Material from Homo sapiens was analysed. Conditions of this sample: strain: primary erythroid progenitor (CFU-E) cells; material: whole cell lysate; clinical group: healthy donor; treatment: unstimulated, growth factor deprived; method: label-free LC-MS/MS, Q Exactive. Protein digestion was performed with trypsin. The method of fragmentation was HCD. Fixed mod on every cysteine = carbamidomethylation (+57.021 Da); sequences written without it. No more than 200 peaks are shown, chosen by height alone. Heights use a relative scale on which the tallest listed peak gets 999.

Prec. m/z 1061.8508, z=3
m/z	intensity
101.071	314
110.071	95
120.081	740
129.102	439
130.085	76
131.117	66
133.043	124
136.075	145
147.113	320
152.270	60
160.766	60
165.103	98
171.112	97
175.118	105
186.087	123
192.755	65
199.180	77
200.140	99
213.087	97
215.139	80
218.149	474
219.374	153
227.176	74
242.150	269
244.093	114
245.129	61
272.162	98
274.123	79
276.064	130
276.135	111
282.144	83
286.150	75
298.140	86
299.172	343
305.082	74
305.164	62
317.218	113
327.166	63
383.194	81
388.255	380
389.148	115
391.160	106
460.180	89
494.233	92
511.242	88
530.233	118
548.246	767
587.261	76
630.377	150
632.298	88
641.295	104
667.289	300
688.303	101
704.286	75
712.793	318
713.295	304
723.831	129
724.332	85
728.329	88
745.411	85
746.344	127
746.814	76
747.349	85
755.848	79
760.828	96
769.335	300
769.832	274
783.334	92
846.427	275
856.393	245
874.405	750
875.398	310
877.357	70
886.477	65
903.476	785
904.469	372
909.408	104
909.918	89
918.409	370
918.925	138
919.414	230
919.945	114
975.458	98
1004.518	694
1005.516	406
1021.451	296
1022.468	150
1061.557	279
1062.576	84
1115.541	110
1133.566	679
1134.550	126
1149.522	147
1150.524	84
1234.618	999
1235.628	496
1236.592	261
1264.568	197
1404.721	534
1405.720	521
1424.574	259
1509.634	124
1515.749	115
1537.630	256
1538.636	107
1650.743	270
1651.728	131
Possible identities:
#1 ERFDPTQFQDCIIQGLTETGTDLEAVAK selected as M+1 (90%)
Formula: C137H216N36O49S
Theoretical neutral mass: 3181.5238 Da
Explained intensity: 73%
Species: Homo sapiens
Identified fragments: 1234.618 -> y12 | 903.476 -> y9 | 548.246 -> b4 | 874.405 -> b7 | 120.081 -> immonium F | 1004.518 -> y10 | 1133.566 -> y11 | 1404.721 -> y14 | 1405.720 -> y14 isotope | 1235.628 -> y12 isotope | 218.149 -> y2 | 129.102 -> y1-H2O | 1005.516 -> y10 isotope | 388.255 -> y4 | 918.409 -> b15++ | 299.172 -> int IQG | 147.113 -> y1 | 712.793 -> b11++ | 101.071 -> immonium Q | 713.295 -> b11++ isotope | 769.335 -> b12++ | 1021.451 -> b8 | 769.832 -> b12++ isotope | 1650.743 -> b13 | 242.150 -> int IQ | 1424.574 -> b11 | 856.393 -> b7-H2O | 1264.568 -> b10 | 630.377 -> y6 | 1149.522 -> b9 | 276.064 -> int DC | 746.344 -> b6 | 133.043 -> immonium C(cam) | 186.087 -> int QG | 530.233 -> b4-H2O | 1515.749 -> y15-NH3 | 389.148 -> int DCI | 244.093 -> int QD | 317.218 -> y3 | 276.135 -> int QF | 1115.541 -> y11-H2O | 391.160 -> int FQD | 909.408 -> b15-H2O++ | 200.140 -> y2-H2O | 272.162 -> int GLT | 213.087 -> int DP | 171.112 -> int GL | 760.828 -> b12-NH3++ | 511.242 -> b8++ | 728.329 -> b6-H2O | 747.349 -> b6 isotope | 745.411 -> y7 | 1150.524 -> b9 isotope | 215.139 -> int LT | 274.123 -> int CI | 199.180 -> int II-CO | 130.085 -> y1-NH3 | 286.150 -> b2 | 704.286 -> b11-NH3++ | 227.176 -> int II | 327.166 -> int PTQ